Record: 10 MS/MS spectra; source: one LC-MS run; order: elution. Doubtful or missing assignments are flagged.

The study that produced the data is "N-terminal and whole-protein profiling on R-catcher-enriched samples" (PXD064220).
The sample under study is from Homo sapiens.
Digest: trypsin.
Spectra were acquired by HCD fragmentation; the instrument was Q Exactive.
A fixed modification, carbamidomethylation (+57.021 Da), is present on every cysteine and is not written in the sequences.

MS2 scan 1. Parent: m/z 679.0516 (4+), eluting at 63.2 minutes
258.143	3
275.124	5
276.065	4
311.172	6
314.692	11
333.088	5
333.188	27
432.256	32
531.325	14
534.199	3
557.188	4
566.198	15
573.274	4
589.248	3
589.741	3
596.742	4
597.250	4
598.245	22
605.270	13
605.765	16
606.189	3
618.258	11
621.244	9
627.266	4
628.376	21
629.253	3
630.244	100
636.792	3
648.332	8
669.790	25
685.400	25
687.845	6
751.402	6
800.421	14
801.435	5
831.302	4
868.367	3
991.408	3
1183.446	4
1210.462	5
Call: no peptide assigned
Observed mass: 2712.177 Da

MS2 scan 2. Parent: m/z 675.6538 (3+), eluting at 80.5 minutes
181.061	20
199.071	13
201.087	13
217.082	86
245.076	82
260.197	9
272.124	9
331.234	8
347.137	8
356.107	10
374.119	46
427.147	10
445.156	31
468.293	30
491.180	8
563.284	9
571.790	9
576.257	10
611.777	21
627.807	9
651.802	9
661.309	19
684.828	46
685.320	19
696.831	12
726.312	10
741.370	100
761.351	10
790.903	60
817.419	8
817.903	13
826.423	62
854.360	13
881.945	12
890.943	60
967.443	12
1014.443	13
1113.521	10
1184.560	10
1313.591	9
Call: EDEDALEQARRAHEEAR
Estimated confidence: 55%
Could also be: EDEADLEQARRAHEEAR - 30%
Observed mass: 2023.940 Da
Peak assignments (top candidate):
- 217.082: a2
- 245.076: b2
- 826.423: y14²⁺
- 890.943: y15²⁺
- 374.119: b3
- 817.903: y14-NH3²⁺
- 201.087: EA internal
- 881.945: y15-H2O²⁺
- 761.351: b13²⁺
- 356.107: b3-H2O
- 1313.591: b11
- 817.419: y14-H2O²⁺

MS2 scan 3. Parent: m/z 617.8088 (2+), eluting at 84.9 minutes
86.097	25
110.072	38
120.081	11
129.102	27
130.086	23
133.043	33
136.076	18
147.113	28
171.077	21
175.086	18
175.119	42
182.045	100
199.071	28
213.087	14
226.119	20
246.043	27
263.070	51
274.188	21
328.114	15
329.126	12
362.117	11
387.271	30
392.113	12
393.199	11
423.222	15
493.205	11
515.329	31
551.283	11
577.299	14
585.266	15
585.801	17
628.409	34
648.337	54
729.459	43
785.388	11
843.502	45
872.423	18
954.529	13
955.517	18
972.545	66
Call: DM[+15.9949]ENTLQLVR
Estimated confidence: 99%
Mods: oxidation on M2
Elemental formula: C50H87N15O19S
Precursor mass error: +0.6 ppm
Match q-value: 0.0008
Taxon: Homo sapiens
Observed mass: 1233.603 Da
Peak assignments:
- 972.545: y8
- 263.070: b2
- 843.502: y7
- 729.459: y6
- 175.119: y1
- 628.409: y5
- 515.329: y4
- 387.271: y3
- 199.071: b2-CH4SO
- 86.097: imm L/I
- 274.188: y2
- 955.517: y8-NH3
- 328.114: b3-CH4SO
- 954.529: y8-H2O
- 392.113: b3
- 551.283: y9-H2O²⁺

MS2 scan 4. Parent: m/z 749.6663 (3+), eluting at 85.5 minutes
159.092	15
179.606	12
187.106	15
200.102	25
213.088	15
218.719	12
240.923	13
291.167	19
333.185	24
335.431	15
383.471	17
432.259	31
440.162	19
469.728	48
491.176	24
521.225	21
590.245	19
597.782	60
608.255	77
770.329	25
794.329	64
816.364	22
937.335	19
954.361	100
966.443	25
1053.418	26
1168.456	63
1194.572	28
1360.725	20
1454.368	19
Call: AQQM[+15.9949]HTGPVLDVCWSDDGSK
Estimated confidence: 99%
Mods: oxidation on M4
Elemental formula: C93H143N27O34S2
Precursor mass error: +1.7 ppm
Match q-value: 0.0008
Taxon: Homo sapiens
Observed mass: 2245.977 Da
Peak assignments:
- 954.361: y8
- 608.255: y6
- 794.329: y7
- 1168.456: y10
- 597.782: b11²⁺
- 1194.572: b11
- 1053.418: y9
- 966.443: b9
- 770.329: b7
- 200.102: b2
- 521.225: y5
- 291.167: y3
- 590.245: y6-H2O
- 937.335: y8-NH3
- 159.092: imm W

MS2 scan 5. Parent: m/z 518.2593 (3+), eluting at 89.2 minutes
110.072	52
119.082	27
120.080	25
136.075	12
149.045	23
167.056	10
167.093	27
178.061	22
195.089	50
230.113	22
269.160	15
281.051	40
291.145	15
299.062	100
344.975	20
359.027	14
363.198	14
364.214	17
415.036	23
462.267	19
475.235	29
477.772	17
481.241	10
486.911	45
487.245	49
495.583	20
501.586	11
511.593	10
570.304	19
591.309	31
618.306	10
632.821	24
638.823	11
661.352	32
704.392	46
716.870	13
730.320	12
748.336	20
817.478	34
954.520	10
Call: KQSMSEASLEVTSR
Estimated confidence: 90%
Mods: none
Elemental formula: C62H109N19O25S
Precursor mass error: -0.1 ppm
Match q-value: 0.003
Taxon: Homo sapiens
Observed mass: 1551.756 Da
Peak assignments:
- 704.392: y6
- 591.309: y5
- 475.235: b4
- 120.080: b2-H2O²⁺
- 462.267: y4
- 363.198: y3

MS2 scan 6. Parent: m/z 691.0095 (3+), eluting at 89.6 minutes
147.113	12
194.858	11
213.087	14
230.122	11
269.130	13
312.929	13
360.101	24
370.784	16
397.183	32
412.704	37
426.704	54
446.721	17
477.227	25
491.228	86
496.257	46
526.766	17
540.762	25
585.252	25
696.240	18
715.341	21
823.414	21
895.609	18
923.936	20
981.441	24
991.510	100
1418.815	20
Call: STHEFLHEVPAASEEIFK
Estimated confidence: 90%
Mods: none
Elemental formula: C94H139N23O30
Precursor mass error: +0.4 ppm
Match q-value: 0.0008
Taxon: Homo sapiens
Observed mass: 2070.007 Da
Peak assignments:
- 991.510: y9
- 491.228: b8²⁺
- 426.704: b7²⁺
- 496.257: y9²⁺
- 540.762: b9²⁺
- 585.252: PAASEE internal
- 981.441: b8
- 823.414: y7
- 715.341: b6
- 147.113: y1

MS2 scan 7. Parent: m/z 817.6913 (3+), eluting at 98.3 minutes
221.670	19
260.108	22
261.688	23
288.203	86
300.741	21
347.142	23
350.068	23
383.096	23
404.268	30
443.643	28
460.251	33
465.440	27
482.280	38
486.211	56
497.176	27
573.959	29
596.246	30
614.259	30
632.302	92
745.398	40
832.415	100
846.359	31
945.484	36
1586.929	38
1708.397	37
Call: EPCQVQSCQEEMISLGDGDIR
Estimated confidence: 90%
Mods: only the fixed ones
Elemental formula: C97H159N29O39S3
Precursor mass error: +0.4 ppm
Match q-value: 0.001
Taxon: Homo sapiens
Observed mass: 2450.052 Da
Peak assignments:
- 832.415: y8
- 632.302: y6
- 288.203: y2
- 460.251: y4
- 596.246: b5-H2O
- 614.259: b5
- 497.176: b4-H2O

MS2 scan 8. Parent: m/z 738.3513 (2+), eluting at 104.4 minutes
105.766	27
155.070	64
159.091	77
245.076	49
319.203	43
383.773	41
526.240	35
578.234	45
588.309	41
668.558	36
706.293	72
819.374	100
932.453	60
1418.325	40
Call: EDLWILQDQCR
Estimated confidence: 99%
Mods: only the fixed ones
Elemental formula: C63H98N18O21S
Precursor mass error: +0.4 ppm
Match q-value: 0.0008
Taxon: Homo sapiens
Observed mass: 1474.688 Da
Peak assignments:
- 819.374: y6
- 159.091: imm W
- 706.293: y5
- 932.453: y7
- 245.076: b2
- 578.234: y4

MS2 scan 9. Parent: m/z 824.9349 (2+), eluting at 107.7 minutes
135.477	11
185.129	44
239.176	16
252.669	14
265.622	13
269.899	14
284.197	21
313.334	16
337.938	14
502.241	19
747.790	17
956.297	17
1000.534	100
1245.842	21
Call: IAVMSFPAEGVESALK
Estimated confidence: 60%
Observed mass: 1647.855 Da
Peak assignments:
- 1000.534: y10
- 185.129: b2
- 284.197: b3

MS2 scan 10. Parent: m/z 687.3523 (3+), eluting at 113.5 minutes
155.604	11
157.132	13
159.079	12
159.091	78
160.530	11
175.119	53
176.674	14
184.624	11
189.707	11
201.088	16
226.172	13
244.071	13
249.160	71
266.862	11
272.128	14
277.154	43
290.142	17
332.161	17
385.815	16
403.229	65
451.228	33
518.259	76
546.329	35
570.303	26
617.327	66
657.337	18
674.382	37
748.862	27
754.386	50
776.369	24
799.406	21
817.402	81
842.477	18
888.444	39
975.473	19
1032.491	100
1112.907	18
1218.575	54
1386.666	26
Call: YLLGVQPAWGSAEAVDIDR
Estimated confidence: 99%
Mods: none
Elemental formula: C93H142N24O29
Precursor mass error: -1.2 ppm
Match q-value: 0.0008
Taxon: Homo sapiens
Observed mass: 2059.035 Da
Peak assignments:
- 1032.491: y10
- 817.402: y7
- 159.091: imm W
- 518.259: y4
- 249.160: a2
- 617.327: y5
- 403.229: y3
- 1218.575: y11
- 175.119: y1
- 277.154: b2
- 888.444: y8
- 674.382: b6
- 546.329: b5
- 748.862: y14-H2O²⁺
- 1386.666: y13
- 799.406: y7-H2O
- 975.473: y9
- 842.477: b8
- 290.142: y2
- 201.088: AE internal